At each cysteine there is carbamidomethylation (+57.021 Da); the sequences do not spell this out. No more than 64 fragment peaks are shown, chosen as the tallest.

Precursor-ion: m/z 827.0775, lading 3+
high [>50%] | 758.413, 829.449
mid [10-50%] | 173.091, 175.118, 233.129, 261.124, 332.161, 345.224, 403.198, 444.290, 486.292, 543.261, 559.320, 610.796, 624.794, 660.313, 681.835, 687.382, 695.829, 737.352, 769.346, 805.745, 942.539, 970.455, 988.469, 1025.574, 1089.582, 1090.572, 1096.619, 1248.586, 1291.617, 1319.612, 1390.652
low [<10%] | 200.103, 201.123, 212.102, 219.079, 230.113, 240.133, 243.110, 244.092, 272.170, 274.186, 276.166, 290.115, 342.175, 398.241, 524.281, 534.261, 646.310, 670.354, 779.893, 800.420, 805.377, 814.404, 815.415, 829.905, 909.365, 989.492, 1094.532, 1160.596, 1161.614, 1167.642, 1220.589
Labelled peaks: y1+ +R = 175.118 | y2+ +V = 274.186 | y3+ +A = 345.224 | y4+ +V = 444.290 | y5+ +D = 559.320 | y6+ +Q = 687.382 | y7+ +A = 758.413 | y8+ +A = 829.449 | y9+ +L = 942.539 | y10+ +M(ox) = 1089.582 | y11+ +A = 1160.596 | b7+ = 814.404 | b9+ +SS = 988.469 | b10++ +P = 543.261 | b11+ +Y = 1248.586 | b11++ = 624.794 | b12+ +A = 1319.612 | b12++ = 660.313 | b13+ +A = 1390.652 | b13++ = 695.829 | b14++ +M(ox) = 769.346 | y6-NH3+ = 670.354 | y10-CH4SO+ = 1025.574 | y12-CH4SO+ = 1167.642 | b9-H2O+ = 970.455 | b10-H2O++ = 534.261 | b21-H2O++ = 1094.532 | a11+ = 1220.589 | a12+ = 1291.617 | p-CH4SO+++ = 805.745 | int(AQ) = 200.103 | int(AM(ox)) = 219.079 | int(PY-CO) = 233.129 | int(QD) = 244.092 | int(PY) = 261.124 | int(AAM(ox)) = 290.115 | int(PYA) = 332.161 | int(PYAA) = 403.198
Peptide matches:
1) VKADRDESSPYAAM(ox)LAAQDVAVR	0.99
Modifications: oxidation on M14; Theoretical neutral mass: 2478.2173 Da; Precursor error: -2.7 ppm; Protein: 40S ribosomal protein S14 (PHATRDRAFT_50886, B7FXK9); Protein positions: 56-78

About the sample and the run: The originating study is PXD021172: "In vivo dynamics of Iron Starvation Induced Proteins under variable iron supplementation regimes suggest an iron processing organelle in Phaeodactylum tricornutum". organism=Phaeodactylum tricornutum. Sample conditions: material: cells. The digesting enzyme was trypsin. Acquired on Q Exactive Plus.